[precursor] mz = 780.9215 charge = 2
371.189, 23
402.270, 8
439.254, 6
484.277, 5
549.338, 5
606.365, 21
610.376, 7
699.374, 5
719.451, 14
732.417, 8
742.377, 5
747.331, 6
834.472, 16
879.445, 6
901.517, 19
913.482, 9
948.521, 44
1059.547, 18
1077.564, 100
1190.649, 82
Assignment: AGELLENDLGFAALK 0.99
Order not shown by the fragments: A1-L4, A12-K15
Annotated peaks: 1077.564 is y10 | 1190.649 is y11 | 948.521 is y9 | 371.189 is b4 | 606.365 is y6 | 1059.547 is y10-H2O | 834.472 is y8 | 719.451 is y7 | 402.270 is y4 | 484.277 is b5 | 549.338 is y5

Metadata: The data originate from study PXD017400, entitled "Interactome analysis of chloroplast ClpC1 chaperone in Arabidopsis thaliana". The sample under study is from Arabidopsis thaliana. Conditions of this sample: material: rosette leaf, StrepTactin affinity eluate. The enzyme used for digestion was trypsin. Acquired on Q Exactive.